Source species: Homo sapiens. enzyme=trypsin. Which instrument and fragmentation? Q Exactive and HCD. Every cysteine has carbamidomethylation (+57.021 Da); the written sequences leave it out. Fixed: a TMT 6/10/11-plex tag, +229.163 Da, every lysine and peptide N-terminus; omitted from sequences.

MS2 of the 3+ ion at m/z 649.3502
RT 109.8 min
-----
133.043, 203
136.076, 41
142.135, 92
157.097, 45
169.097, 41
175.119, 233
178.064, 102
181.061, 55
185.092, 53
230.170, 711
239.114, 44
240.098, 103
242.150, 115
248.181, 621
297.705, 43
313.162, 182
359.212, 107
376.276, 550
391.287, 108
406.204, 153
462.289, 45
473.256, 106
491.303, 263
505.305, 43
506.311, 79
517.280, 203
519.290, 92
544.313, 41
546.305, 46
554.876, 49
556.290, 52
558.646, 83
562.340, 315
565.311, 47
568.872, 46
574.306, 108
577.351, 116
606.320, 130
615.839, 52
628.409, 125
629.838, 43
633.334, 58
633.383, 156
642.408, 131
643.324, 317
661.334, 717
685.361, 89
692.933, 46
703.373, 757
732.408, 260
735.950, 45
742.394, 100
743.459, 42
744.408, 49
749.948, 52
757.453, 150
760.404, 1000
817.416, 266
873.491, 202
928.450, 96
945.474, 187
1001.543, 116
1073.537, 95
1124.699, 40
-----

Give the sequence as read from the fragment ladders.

For the precursor at m/z 649.3502 in charge state 3+, the neutral mass is 1945.029 Da.

y ions, from the C-terminus, starting at water plus a proton (19.018):
y1 175.119: +156.101 = R
y 406.204: +231.085 = possibly A + C(+57.02) (order not shown)
y 519.290: +113.086 = L/I
y 606.320: +87.030 = S
y 703.373: +97.053 = P
y 817.416: +114.043 = N
y 945.474: +128.058 = Q
y 1073.537: +128.063 = Q
Last y ion to whole peptide (MH+): 872.50 = a gap, left open

Start at 1.007 (a proton) and follow the b series from the N-terminus:
b1 359.212: +358.205 = E with the terminal +229.16
b2 473.256: +114.044 = N
b3 574.306: +101.050 = T
b4 661.334: +87.028 = S
b5 760.404: +99.070 = V
b6 873.491: +113.087 = L/I
b7 1001.543: +128.052 = Q

So far the sequence reads ENTSVLQQNPSL(231.085 Da)R, with masses in place of the unread parts. Read L as L or I.

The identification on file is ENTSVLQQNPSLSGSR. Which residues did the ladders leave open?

The gap of 231.085 is SGS, calculated 231.086.
The whole peptide comes to 1945.007 Da, against 1945.029 measured.

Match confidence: probable
Identified fragments: 157.097 -> int(PS-CO); 175.119 -> y1; 185.092 -> int(PS); 230.170 -> whole tag; 242.150 -> int(LQ); 359.212 -> b1; 406.204 -> y4; 473.256 -> b2; 519.290 -> y5; 546.305 -> a3; 556.290 -> b3-H2O; 574.306 -> b3; 606.320 -> y6; 643.324 -> b4-H2O; 661.334 -> b4; 685.361 -> y7-H2O; 703.373 -> y7; 732.408 -> a5; 742.394 -> b5-H2O; 760.404 -> b5; 817.416 -> y8; 873.491 -> b6; 928.450 -> y9-NH3; 945.474 -> y9; 1001.543 -> b7; 1073.537 -> y10